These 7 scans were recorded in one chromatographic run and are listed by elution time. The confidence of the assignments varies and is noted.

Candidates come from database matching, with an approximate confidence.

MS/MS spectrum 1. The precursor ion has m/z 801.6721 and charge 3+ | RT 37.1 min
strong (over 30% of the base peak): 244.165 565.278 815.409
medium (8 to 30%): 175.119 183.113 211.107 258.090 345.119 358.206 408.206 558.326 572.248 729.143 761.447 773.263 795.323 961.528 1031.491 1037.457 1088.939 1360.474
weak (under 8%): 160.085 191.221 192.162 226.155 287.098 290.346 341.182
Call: INGDC[Carbamidomethyl]DSTHQQDTDPC[Carbamidomethyl]SLNPK picked at isotope +1, probability 85%
Peak labels: [(244.165, "y2+"), (358.206, "y3+"), (558.326, "y5+"), (815.409, "y7+"), (408.206, "y7++"), (1031.491, "y9+"), (226.155, "y2-H2O+"), (341.182, "y3-NH3+"), (211.107, "b2-NH3+"), (795.323, "prec-H2O+++"), (258.090, "internal PC[Carbamidomethyl]"), (287.098, "internal NGD"), (572.248, "internal PC[Carbamidomethyl]SLN")]

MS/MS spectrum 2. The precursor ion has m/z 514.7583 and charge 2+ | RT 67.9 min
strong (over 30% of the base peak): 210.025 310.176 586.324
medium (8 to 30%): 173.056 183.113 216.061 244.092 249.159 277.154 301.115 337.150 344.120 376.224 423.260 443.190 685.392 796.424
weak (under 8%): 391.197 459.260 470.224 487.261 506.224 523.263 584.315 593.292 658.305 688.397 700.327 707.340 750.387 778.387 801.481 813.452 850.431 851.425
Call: [Carbamyl]-GDQVYIYK, probability 90%
Peak labels: [(310.176, "y2+"), (423.260, "y3+"), (586.324, "y4+"), (685.392, "y5+"), (813.452, "y6+"), (216.061, "b2+"), (344.120, "b3+"), (443.190, "b4+"), (796.424, "y6-NH3+"), (244.092, "internal DQ"), (249.159, "internal YI-CO"), (277.154, "internal YI"), (376.224, "internal VYI"), (391.197, "internal QVY"), (506.224, "internal DQVY")]

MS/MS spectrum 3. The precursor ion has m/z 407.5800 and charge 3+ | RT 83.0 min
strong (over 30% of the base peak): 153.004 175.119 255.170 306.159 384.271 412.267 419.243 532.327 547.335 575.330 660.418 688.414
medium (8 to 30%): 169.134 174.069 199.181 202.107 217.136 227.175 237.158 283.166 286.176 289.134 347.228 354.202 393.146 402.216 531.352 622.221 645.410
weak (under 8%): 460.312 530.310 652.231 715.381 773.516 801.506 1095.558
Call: RLAAYLILMR picked at isotope +1, probability 90%
Peak labels: [(175.119, "y1+"), (306.159, "y2+"), (419.243, "y3+"), (532.327, "y4+"), (645.410, "y5+"), (412.267, "b4+"), (575.330, "b5+"), (688.414, "b6+"), (801.506, "b7+"), (289.134, "y2-NH3+"), (402.216, "y3-NH3+"), (384.271, "a4+"), (547.335, "a5+"), (660.418, "a6+"), (199.181, "internal LI-CO"), (227.175, "internal LI")]

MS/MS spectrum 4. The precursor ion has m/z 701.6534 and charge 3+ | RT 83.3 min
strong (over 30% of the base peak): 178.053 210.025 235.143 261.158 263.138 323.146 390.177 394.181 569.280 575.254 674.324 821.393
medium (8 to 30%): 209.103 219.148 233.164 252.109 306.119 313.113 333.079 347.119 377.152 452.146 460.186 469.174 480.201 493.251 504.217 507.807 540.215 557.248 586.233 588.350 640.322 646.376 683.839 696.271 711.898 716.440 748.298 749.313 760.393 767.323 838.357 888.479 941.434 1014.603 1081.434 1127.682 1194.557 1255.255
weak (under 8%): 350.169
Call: YVSSGDSAAAGDSLFVANHAY picked at isotope +1, probability 99%
Peak labels: [(390.177, "y3+"), (504.217, "y4+"), (575.254, "y5+"), (674.324, "y6+"), (821.393, "y7+"), (263.138, "b2+"), (350.169, "b3+"), (767.323, "b8+"), (838.357, "b9+"), (1081.434, "b12+"), (749.313, "b8-H2O+"), (235.143, "a2+"), (323.146, "internal ANH"), (347.119, "internal SSGD"), (394.181, "internal ANHA")]

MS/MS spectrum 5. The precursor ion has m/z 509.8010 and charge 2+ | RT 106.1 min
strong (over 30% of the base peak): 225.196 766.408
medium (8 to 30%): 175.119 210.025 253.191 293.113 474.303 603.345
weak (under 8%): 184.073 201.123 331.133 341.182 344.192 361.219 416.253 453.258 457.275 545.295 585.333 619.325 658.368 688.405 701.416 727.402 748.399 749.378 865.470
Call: [Delta:H(2)C(2)]-LIYELSVR, probability 70%
Peak labels: [(175.119, "y1+"), (361.219, "y3+"), (474.303, "y4+"), (603.345, "y5+"), (766.408, "y6+"), (253.191, "b2+"), (416.253, "b3+"), (545.295, "b4+"), (344.192, "y3-NH3+"), (457.275, "y4-NH3+"), (585.333, "y5-H2O+"), (748.399, "y6-H2O+"), (749.378, "y6-NH3+"), (727.402, "b6-H2O+"), (225.196, "a2+"), (201.123, "internal LS"), (293.113, "internal YE")]

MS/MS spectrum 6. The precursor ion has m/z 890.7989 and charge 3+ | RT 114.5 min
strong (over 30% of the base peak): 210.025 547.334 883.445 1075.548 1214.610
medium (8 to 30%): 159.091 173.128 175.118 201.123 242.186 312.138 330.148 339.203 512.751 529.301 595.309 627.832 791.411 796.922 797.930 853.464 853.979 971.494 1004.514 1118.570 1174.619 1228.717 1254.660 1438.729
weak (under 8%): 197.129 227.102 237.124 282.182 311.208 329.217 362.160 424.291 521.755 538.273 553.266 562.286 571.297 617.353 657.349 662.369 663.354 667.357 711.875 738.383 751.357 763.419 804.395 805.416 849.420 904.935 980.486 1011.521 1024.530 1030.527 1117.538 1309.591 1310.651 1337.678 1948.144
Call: IKSIVEEGDFITYVANVEDPFKR picked at isotope +1, probability 99%
Peak labels: [(175.118, "y1+"), (547.334, "y4+"), (662.369, "y5+"), (791.411, "y6+"), (1004.514, "y8+"), (1075.548, "y9+"), (538.273, "y9++"), (1174.619, "y10+"), (1337.678, "y11+"), (1438.729, "y12+"), (1214.610, "y21++"), (242.186, "b2+"), (329.217, "b3+"), (971.494, "b9+"), (1118.570, "b10+"), (797.930, "b14++"), (311.208, "b3-H2O+"), (424.291, "b4-H2O+"), (173.128, "internal SI-CO"), (201.123, "internal SI")]

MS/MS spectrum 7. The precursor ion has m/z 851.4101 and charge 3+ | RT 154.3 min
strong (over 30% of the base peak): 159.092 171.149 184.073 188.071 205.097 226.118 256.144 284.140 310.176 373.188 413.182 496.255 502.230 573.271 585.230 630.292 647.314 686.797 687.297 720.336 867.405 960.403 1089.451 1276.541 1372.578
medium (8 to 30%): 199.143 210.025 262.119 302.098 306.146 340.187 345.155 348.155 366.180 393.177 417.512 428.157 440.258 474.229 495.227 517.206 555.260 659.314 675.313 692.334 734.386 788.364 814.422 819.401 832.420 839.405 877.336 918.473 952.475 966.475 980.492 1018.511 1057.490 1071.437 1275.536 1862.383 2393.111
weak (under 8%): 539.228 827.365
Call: VVPQFEAFFLPWEGDEYWYK picked at isotope +2, probability 99%
Peak labels: [(310.176, "y2+"), (496.255, "y3+"), (659.314, "y4+"), (788.364, "y5+"), (960.403, "y7+"), (1089.451, "y8+"), (1275.536, "y9+"), (1372.578, "y10+"), (686.797, "y10++"), (199.143, "b2+"), (918.473, "b8+"), (1071.437, "y8-H2O+"), (171.149, "a2+"), (302.098, "internal EGD"), (348.155, "internal FEA"), (366.180, "internal AFF"), (373.188, "internal PQF"), (413.182, "internal PWE"), (495.227, "internal FEAF"), (502.230, "internal PQFE"), (585.230, "internal PWEGD"), (720.336, "internal PQFEAF"), (159.092, "immonium W"), (687.297, "y10++ iso1"), (1276.541, "y9+ iso1")]

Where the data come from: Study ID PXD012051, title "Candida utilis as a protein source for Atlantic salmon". Source organism: Salmo salar. Conditions of this sample: material: blood plasma. The proteins were cleaved with trypsin. The instrument used was Q Exactive.